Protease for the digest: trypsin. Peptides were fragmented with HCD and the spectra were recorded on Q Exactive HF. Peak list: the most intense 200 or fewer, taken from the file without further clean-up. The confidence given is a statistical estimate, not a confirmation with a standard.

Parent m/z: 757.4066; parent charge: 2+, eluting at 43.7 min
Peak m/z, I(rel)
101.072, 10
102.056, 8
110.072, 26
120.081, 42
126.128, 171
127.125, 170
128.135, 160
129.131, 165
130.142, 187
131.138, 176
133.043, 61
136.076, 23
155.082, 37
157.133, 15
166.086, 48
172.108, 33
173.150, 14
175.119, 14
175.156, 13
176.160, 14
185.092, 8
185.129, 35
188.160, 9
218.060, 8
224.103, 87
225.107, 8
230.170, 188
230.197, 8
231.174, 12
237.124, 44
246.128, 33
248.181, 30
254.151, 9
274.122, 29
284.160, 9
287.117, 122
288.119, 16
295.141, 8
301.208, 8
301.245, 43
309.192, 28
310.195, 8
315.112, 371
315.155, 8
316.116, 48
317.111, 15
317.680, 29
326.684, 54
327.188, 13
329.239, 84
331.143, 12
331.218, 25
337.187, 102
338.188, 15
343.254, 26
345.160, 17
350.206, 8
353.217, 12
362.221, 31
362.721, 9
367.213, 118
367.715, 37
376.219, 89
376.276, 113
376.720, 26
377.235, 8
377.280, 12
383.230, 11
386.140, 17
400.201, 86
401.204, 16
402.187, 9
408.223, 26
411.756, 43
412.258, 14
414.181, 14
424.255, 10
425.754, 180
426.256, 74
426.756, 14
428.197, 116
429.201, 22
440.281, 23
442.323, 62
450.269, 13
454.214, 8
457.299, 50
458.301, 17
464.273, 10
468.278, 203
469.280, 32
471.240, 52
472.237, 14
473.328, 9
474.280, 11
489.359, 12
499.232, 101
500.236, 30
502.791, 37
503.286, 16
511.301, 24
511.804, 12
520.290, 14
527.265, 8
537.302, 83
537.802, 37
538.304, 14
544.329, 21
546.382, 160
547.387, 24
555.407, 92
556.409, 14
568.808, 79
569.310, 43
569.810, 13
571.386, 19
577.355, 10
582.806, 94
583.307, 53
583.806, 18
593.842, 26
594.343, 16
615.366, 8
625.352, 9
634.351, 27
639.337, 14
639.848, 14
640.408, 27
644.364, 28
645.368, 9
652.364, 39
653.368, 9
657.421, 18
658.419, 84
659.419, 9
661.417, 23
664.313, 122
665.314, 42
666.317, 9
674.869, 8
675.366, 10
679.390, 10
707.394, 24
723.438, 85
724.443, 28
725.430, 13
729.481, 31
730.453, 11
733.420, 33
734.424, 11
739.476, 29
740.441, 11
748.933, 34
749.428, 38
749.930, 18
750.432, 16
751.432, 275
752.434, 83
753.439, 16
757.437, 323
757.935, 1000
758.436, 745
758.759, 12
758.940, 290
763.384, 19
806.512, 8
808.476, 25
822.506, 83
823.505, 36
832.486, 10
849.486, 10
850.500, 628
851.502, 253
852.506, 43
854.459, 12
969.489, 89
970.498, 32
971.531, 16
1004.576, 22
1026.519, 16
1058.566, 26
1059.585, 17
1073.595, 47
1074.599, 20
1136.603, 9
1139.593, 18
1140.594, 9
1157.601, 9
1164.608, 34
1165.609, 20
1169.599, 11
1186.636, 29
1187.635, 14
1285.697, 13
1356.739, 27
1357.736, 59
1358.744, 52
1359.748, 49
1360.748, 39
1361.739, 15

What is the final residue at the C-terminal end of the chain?
Phenylalanine, written F.

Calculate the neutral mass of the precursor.
Multiplying (m/z − 1.00728) by 2 gives a neutral mass of 1512.799 Da.

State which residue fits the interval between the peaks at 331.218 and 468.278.
The observed gap, 137.060, agrees with the residue mass of histidine (H), 137.059.

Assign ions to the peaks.
* 166.086 = y1
* 237.124 = y2
* 350.206 = y3
* 664.313 = y6
* 763.384 = y7
* 331.218 = b1
* 468.278 = b2
* 652.364 = b4
* 751.432 = b5
* 850.500 = b6
* 425.754 = b6(2+)
* 474.280 = b7(2+)
* 1004.576 = b8
* 502.791 = b8(2+)
* 1164.608 = b9
* 582.806 = b9(2+)
* 674.869 = b11(2+)
* 450.269 = b2-H2O
* 634.351 = b4-H2O
* 733.420 = b5-H2O
* 832.486 = b6-H2O
* 440.281 = a2
* 723.438 = a5
* 822.506 = a6
* 1136.603 = a9
* 254.151 = internal VPG
* 284.160 = internal PSV
* 315.112 = internal PGC[Carbamidomethyl]
* 331.143 = internal GC[Carbamidomethyl]I
* 345.160 = internal C[Carbamidomethyl]IA
* 353.217 = internal VVPG
* 383.230 = internal PSVV
* 414.181 = internal VPGC[Carbamidomethyl]
* 428.197 = internal PGC[Carbamidomethyl]I
* 499.232 = internal PGC[Carbamidomethyl]IA
* 537.302 = internal PSVVPG
* 110.072 = imm H
* 120.081 = imm F
* 133.043 = imm C(cam)
* 230.170 = tag ion
* 126.128 = reporter ion
* 127.125 = reporter ion
* 128.135 = reporter ion
* 129.131 = reporter ion
* 130.142 = reporter ion
* 131.138 = reporter ion
* 231.174 = tag ion M+1
* 316.116 = internal PGC[Carbamidomethyl] M+1
* 426.256 = b6(2+) M+1
* 426.756 = b6(2+) M+2
* 429.201 = internal PGC[Carbamidomethyl]I M+1
* 469.280 = b2 M+1
* 500.236 = internal PGC[Carbamidomethyl]IA M+1
* 538.304 = internal PSVVPG M+1
* 583.307 = b9(2+) M+1
* 583.806 = b9(2+) M+2
* 653.368 = b4 M+1
* 665.314 = y6 M+1
* 666.317 = y6 M+2
* 675.366 = b11(2+) M+1
* 724.443 = a5 M+1
* 734.424 = b5-H2O M+1
* 752.434 = b5 M+1
* 753.439 = b5 M+2
* 823.505 = a6 M+1
* 851.502 = b6 M+1
* 852.506 = b6 M+2
* 1165.609 = b9 M+1

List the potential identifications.
[TMT6plex]-THPSVVPGC[Carbamidomethyl]IAF, secure, 99%

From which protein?
Vesicle-fusing ATPase (Nsf, Q9QUL6), residues 51 to 62.

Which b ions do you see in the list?
b1, b2, b4, b5, b6, b7, b8, b9 and b11.